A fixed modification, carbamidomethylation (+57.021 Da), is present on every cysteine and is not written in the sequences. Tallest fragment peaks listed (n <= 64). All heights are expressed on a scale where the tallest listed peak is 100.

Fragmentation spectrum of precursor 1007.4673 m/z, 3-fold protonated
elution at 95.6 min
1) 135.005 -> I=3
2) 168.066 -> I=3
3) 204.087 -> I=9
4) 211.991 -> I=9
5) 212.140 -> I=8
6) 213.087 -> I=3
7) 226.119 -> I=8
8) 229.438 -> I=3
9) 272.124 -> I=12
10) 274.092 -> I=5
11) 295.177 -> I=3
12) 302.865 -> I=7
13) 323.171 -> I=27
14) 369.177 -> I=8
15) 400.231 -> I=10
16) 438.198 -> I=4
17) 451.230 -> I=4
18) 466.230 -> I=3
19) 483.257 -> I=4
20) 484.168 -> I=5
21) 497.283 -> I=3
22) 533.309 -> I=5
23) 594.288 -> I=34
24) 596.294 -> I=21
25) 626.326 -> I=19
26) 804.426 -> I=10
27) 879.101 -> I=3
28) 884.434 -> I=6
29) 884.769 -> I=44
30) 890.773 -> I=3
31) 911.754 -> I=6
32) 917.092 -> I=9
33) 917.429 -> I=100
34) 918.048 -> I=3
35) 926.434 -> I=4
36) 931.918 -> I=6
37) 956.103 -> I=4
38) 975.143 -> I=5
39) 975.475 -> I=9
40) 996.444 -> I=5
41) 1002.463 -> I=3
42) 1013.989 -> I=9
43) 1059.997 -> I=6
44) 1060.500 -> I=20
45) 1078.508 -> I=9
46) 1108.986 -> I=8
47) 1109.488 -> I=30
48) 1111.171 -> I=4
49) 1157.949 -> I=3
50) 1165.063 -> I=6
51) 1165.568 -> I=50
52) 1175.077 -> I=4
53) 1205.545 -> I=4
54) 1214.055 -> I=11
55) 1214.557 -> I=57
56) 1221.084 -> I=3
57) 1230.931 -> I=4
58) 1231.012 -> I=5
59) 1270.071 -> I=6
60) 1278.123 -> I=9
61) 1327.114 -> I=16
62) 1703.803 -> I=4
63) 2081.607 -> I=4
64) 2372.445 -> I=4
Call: VGDPPQPLPEEPMEVQGAERAS[+79.9663]PEPQR
P(correct): 90%
Molecular formula: C125H199N36O47PS | Calculated mass: 3019.3747 Da | Intensity explained: 19% | Backbone bonds with an ion: 7 of 26 | Source protein: Large proline-rich protein BAG6 (BAG6, P46379) | Residues: 943-969 | Taxon: Homo sapiens | Order not fixed by the main ion series: V1-D3, P7-L8, P9-S22, P23-E24, P25-R27
What each peak is:
* 272.124 = b3
* 369.177 = b4
* 400.231 = y3
* 466.230 = b5
* 594.288 = b6
* 626.326 = y5
* 804.426 = b8
* 917.092 = y24+++
* 1059.997 = y19-H3PO4++
* 1108.986 = y19++
* 1165.063 = y21-H3PO4++
* 1205.545 = y21-NH3++
* 1214.055 = y21++

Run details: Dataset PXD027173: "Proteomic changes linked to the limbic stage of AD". The analysed material came from Homo sapiens. Sample conditions: material: brain tissue, entorhinal cortex; clinical group: Alzheimer's disease (Braak stage III-IV); extract: Fe(III)-IMAC phosphopeptide enrichment. Proteins were cut into peptides with trypsin. The instrument was Q Exactive HF, and the fragmentation method was HCD.